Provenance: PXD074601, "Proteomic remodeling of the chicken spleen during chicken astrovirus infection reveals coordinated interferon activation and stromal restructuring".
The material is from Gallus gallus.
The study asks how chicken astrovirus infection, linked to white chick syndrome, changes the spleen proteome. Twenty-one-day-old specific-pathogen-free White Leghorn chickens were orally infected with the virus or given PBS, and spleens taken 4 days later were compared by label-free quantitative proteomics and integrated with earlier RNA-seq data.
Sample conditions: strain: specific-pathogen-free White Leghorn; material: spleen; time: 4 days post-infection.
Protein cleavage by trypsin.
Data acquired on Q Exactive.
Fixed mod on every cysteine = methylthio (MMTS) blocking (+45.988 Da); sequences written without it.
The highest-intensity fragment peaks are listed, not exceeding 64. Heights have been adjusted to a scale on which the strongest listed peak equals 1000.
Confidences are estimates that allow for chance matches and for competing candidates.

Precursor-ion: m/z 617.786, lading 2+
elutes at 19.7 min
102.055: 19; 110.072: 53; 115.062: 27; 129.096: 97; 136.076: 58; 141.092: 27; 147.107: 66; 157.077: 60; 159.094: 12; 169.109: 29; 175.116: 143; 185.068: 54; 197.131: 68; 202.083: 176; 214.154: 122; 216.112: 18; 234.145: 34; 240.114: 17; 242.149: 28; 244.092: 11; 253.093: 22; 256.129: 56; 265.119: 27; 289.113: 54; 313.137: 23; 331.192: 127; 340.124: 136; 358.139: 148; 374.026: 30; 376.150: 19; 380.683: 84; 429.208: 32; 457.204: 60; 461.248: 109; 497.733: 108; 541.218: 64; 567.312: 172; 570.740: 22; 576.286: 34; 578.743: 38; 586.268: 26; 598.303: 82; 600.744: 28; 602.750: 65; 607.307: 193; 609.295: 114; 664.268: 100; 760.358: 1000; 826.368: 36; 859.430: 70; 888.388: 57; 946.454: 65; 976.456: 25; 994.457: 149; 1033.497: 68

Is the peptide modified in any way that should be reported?
No modification to report.

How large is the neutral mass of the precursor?
1233.557 Da, which is the difference m/z − 1.00728 multiplied by 2.

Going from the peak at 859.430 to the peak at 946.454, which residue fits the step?
For a gap of 87.024, the match is serine (S), with residue mass 87.032.

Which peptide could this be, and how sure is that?
SNSSVPSDSQAR
Assignment confidence: 0.99

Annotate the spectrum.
[(175.12, "y1+"), (197.13, "internal VP"), (202.08, "b2+"), (289.11, "b3+"), (358.14, "b4-H2O+"), (376.15, "b4+"), (380.68, "y7++"), (457.20, "b5-H2O+"), (461.25, "y4+"), (760.36, "y7+"), (859.43, "y8+"), (946.45, "y9+"), (1033.50, "y10+")]